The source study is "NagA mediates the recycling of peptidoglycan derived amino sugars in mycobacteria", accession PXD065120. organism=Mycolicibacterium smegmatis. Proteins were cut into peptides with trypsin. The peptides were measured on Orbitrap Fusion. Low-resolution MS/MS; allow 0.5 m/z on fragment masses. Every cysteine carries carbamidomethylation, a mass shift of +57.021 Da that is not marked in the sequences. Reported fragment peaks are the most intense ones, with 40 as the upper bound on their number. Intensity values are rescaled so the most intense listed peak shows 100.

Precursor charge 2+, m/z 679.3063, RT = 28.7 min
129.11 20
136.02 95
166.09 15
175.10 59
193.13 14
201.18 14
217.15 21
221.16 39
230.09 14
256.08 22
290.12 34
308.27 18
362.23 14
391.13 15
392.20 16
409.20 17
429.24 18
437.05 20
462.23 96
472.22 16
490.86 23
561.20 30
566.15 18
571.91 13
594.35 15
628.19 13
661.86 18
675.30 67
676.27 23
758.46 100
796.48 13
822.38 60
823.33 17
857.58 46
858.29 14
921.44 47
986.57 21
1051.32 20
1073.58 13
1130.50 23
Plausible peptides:
1) YGSEVM[+15.9949]NVTADR [0.99]
Mods: oxidation on M6; Formula: C55H88N16O22S; Error: +0.0 ppm; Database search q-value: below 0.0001; Species: Mycolicibacterium smegmatis; Order taken from the database: Y1-G2, T9-A10
Annotation: 462.23 (y4) | 675.30 (y6) | 822.38 (y7) | 175.10 (y1) | 921.44 (y8) | 221.16 (b2) | 290.12 (y2) | 561.20 (y5) | 676.27 (y6 13C) | 437.05 (b4) | 308.27 (b3) | 409.20 (a4) | 823.33 (y7 13C) | 193.13 (a2)